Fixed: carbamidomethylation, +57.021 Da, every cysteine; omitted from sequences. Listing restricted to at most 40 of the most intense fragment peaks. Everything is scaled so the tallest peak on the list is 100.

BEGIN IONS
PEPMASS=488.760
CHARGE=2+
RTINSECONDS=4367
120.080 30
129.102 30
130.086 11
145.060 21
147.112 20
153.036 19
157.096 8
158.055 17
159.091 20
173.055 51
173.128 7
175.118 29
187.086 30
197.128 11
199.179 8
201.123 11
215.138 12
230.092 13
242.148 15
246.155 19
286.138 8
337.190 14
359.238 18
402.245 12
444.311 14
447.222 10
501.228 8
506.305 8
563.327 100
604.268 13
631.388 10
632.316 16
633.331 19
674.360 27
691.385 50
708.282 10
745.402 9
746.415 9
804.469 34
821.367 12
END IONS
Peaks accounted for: y1 at 175.118; y2 at 246.155; y3 at 359.238; y4 at 506.305; y5 at 563.327; y6 at 691.385; y7 at 804.469; b1 at 173.055; b2 at 286.138; y6-NH3 at 674.360; a1 at 145.060; int LQ at 242.148; imm. F at 120.080
Proposed peptides:
1. [+43.0058]-ELQGFIAR (confidence 99%)
Modified residues: carbamylation on the N-terminus
Chemical formula: C43H69N13O13
Share of listed intensity explained: 52%
Bond coverage: 7 of 7
Protein match: Conserved oligomeric Golgi complex subunit 5 (COG5, Q9UP83)
Residues: 667-674
Observed mass: 975.505 Da
Order not shown by the fragments: none

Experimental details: Taxon: Homo sapiens. Experimental condition: run type: fraction series; strain: HEK293; material: cells; dose: 1 mg peptide; fraction: 01. enzyme=trypsin. Dissociation method: HCD.